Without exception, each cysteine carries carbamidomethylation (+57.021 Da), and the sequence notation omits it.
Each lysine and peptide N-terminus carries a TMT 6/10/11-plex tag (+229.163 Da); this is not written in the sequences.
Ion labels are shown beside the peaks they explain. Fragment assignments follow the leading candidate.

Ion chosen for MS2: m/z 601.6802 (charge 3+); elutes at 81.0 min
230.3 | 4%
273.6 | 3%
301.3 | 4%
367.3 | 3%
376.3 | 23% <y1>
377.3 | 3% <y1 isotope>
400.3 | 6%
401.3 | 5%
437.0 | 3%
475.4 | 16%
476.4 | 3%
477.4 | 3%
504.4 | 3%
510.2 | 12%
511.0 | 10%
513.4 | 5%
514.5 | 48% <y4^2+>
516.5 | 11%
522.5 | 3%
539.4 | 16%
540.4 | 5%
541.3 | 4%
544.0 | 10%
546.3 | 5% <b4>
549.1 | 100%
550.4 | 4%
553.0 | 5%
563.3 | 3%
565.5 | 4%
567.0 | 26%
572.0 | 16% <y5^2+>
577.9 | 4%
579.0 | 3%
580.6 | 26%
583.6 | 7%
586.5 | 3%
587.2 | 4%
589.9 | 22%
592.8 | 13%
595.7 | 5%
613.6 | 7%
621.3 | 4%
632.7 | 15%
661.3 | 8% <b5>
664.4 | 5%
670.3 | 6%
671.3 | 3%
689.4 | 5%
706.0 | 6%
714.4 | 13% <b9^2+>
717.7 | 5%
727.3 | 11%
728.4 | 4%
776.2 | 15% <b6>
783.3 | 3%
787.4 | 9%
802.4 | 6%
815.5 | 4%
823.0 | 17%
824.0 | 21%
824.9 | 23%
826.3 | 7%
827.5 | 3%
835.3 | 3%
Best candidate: GSATDDFFKK
Confidence: 0.95
Precursor mass error: +0.3 ppm | Cleavages seen: 4 of 9 | Protein: Epidermal growth factor receptor substrate 15-like 1 (EPS15L1, Q9UBC2) | Position in protein: 671-680 | Observed mass: 1802.019 Da

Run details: organism=Homo sapiens. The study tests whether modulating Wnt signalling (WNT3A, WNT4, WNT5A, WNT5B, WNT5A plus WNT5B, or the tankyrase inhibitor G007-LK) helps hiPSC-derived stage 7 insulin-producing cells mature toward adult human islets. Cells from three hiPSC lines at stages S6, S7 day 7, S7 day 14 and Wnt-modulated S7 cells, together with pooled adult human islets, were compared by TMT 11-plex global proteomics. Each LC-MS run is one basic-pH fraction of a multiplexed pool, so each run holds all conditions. Sample conditions: run type: fraction series; material: hiPSC-derived pancreatic endocrine cells and adult pancreatic islets (mixed in TMT pool); extract: basic pH reversed-phase peptide fraction. Enzyme: trypsin. Instrument used: Orbitrap Fusion. Fragmentation used: CID. Fragment m/z values are accurate only to about 0.5.